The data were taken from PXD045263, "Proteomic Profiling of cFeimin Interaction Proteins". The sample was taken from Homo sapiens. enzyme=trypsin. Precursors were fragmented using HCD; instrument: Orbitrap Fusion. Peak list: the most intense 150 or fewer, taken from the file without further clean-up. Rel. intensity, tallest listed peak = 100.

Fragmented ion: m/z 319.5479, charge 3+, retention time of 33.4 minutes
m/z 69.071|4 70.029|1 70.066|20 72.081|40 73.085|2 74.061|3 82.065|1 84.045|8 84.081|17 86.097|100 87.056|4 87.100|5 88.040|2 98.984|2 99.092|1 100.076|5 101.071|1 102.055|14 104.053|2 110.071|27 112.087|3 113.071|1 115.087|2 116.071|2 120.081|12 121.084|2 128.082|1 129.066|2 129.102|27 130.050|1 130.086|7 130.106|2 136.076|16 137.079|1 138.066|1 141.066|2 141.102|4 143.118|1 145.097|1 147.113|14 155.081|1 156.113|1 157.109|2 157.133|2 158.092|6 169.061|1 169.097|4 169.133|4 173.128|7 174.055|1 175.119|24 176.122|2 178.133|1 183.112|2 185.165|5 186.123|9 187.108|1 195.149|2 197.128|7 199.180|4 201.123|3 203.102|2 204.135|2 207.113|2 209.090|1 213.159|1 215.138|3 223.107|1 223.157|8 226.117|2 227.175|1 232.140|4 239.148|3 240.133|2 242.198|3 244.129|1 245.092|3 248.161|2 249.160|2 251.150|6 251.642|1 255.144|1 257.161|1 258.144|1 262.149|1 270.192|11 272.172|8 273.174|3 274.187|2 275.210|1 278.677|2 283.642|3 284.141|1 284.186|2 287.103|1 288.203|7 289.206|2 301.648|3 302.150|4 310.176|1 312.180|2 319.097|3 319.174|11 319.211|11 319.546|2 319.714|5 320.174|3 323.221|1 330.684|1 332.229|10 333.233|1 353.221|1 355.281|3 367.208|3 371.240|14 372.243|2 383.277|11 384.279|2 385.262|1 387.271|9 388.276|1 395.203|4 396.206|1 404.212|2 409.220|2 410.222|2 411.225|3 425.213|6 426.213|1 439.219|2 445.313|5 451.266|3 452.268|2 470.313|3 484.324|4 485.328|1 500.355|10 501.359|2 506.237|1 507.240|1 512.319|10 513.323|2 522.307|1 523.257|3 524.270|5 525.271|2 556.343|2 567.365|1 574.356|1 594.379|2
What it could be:
1) RILEIGKK	99%
Mods: none
Chemical formula: C43H81N13O11
Backbone bonds with an ion: 6 of 7
Source protein: Transcription initiation factor TFIID subunit 4 (TAF4, O00268)
Location: 881-888
Protein's organism: Homo sapiens
Fragment annotation:
86.097: Imm-L/I
129.102: y1-H2O
84.081: Imm-K-NH3
147.113: y1
102.055: Imm-E
383.277: b3
270.192: b2
512.319: b4
332.229: y3
84.045: Imm-E-H2O
130.086: y1-NH3
87.100: Imm-L/I M+1
445.313: y4
484.324: a4
355.281: a3
242.198: a2
112.087: Imm-R-NH3
74.061: y1²⁺
319.546: precursor³⁺
513.323: b4 M+1
278.677: y5-H2O²⁺
556.343: y5-H2O
384.279: b3 M+1
130.106: y1-H2O M+1
275.210: y2
574.356: y5
485.328: a4 M+1
333.233: y3 M+1